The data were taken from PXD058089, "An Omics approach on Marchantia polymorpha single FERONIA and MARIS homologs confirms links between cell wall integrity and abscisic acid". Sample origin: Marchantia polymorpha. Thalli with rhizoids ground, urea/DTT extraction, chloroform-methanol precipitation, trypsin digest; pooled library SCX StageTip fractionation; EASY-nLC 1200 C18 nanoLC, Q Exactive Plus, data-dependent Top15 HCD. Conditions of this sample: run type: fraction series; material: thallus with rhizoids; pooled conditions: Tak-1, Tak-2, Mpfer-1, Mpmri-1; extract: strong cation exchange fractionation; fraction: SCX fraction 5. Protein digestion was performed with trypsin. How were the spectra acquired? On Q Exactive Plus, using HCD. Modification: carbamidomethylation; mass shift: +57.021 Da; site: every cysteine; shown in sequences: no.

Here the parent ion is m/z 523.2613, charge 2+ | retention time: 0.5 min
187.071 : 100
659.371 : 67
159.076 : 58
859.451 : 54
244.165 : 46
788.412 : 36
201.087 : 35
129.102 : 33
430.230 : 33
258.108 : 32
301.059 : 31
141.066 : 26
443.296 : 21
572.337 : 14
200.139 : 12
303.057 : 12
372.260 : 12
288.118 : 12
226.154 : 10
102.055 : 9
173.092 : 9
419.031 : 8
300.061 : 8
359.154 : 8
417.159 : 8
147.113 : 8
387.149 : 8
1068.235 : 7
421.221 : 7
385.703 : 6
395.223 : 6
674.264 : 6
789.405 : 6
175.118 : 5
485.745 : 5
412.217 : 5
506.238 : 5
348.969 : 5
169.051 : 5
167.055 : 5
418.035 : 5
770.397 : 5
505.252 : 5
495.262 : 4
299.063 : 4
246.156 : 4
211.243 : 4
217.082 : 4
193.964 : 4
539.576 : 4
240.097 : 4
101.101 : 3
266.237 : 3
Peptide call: GEAESEAKPK
Conf.: 0.99
PTMs: none
Chemical formula: C43H72N12O18
Calculated monoisotopic mass: 1044.5088 Da
Intensity explained: 79%
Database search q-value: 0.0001
Residues the ladder does not order: G1-E2
Fragment assignments: 102.055 is immonium E, 129.102 is y1-H2O, 147.113 is y1, 159.076 is a2, 173.092 is EA-CO internal, 187.071 is b2, 200.139 is AK internal, 201.087 is EA internal, 217.082 is ES internal, 226.154 is y2-H2O, 240.097 is b3-H2O, 244.165 is y2, 258.108 is b3, 288.118 is AES internal, 359.154 is a4, 372.260 is y3, 385.703 is y7-H2O 2+, 387.149 is b4, 417.159 is EAES internal, 421.221 is y8-H2O 2+, 430.230 is y8 2+, 443.296 is y4, 485.745 is y9-H2O 2+, 572.337 is y5, 659.371 is y6, 674.264 is b7, 770.397 is y7-H2O, 788.412 is y7, 859.451 is y8